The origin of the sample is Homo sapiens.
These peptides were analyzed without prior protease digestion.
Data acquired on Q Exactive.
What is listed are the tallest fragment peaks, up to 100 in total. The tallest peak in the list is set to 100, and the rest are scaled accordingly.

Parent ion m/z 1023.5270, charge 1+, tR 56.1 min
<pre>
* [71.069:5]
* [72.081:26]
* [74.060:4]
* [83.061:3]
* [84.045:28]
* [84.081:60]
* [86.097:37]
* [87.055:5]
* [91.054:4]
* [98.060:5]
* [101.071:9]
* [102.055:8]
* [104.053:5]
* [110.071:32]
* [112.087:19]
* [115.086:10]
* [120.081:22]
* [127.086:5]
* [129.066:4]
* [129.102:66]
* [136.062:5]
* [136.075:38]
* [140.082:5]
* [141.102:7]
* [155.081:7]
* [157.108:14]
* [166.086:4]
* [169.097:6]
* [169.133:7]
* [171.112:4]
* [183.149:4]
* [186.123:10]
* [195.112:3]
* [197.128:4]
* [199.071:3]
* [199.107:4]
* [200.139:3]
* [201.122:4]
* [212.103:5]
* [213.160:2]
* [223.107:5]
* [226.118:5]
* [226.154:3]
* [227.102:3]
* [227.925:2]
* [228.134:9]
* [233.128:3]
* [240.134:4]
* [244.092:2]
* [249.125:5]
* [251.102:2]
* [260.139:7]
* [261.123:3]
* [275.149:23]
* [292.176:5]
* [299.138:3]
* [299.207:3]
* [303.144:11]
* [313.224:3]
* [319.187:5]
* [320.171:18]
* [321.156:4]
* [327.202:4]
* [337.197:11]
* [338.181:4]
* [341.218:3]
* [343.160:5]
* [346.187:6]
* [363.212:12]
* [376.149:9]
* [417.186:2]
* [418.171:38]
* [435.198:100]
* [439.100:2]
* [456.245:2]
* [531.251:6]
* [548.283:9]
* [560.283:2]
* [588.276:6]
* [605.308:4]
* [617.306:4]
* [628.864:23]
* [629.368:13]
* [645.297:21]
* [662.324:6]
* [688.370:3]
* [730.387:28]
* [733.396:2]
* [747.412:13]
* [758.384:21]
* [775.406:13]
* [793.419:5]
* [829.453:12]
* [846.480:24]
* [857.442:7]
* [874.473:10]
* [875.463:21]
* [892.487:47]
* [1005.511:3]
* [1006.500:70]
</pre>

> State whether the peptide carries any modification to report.
None.

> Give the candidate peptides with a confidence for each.
RYDLGGLVM
Est. probability: 0.99
Runners-up: none found

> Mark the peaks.
| m/z | ion |
|---|---|
| 72.081 | Imm-V |
| 86.097 | Imm-L/I |
| 104.053 | Imm-M |
| 112.087 | Imm-R-NH3 |
| 136.075 | Imm-Y |
| 228.134 | internal LGG |
| 249.125 | y2 |
| 292.176 | a2 |
| 320.171 | b2 |
| 327.202 | internal GGLV |
| 341.218 | internal LGGL |
| 343.160 | internal DLGG |
| 435.198 | b3 |
| 531.251 | b4-NH3 |
| 548.283 | b4 |
| 588.276 | b5-NH3 |
| 605.308 | b5 |
| 645.297 | b6-NH3 |
| 662.324 | b6 |
| 747.412 | a7 |
| 758.384 | b7-NH3 |
| 775.406 | b7 |
| 846.480 | a8 |
| 857.442 | b8-NH3 |
| 874.473 | b8 |
| 1005.511 | prec-H2O |
| 1006.500 | prec-NH3 |

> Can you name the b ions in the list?
b2, b3, b4, b5, b6, b7 and b8.